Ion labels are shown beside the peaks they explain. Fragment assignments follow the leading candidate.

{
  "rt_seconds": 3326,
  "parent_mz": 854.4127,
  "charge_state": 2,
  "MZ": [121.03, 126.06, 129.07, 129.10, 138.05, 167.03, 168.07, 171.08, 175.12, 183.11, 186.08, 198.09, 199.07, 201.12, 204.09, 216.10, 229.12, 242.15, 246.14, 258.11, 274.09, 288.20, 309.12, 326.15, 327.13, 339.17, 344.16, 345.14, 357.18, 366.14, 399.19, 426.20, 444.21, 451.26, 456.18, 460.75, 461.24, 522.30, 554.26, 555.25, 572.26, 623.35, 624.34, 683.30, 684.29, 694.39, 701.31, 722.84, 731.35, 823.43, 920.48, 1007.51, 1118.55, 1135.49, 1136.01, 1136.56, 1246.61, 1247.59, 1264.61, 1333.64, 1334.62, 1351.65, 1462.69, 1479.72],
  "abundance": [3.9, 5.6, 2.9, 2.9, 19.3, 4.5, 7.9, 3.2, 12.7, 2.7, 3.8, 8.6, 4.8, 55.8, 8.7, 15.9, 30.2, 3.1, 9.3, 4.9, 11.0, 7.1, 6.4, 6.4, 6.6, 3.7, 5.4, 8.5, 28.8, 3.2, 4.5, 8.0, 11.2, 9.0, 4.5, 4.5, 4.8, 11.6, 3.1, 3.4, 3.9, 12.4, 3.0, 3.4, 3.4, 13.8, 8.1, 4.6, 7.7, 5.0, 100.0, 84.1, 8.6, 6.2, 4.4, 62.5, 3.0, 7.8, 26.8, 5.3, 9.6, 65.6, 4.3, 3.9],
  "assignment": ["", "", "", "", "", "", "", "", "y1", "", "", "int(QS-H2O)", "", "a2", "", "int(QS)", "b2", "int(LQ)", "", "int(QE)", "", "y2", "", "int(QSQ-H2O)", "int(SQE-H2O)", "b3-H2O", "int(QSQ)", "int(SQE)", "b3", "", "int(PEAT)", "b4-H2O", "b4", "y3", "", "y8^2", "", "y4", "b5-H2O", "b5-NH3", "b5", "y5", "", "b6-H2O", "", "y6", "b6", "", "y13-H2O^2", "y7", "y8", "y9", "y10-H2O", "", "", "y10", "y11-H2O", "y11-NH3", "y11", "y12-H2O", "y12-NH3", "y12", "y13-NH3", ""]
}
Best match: DLQSQESPEATAYLR (prob. 99%)
Precursor error: -0.2 ppm | Cleavages seen: 13 of 14 | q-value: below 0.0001 | Organism: Dicentrarchus labrax

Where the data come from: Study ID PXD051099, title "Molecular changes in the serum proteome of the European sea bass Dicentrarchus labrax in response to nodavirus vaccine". The origin of the sample is Dicentrarchus labrax. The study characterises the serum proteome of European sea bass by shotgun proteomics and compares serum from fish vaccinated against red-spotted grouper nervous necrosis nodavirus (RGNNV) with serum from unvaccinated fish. The sample: material: blood serum. Protease for the digest: trypsin. Mass spectrometer: Orbitrap Exploris 480.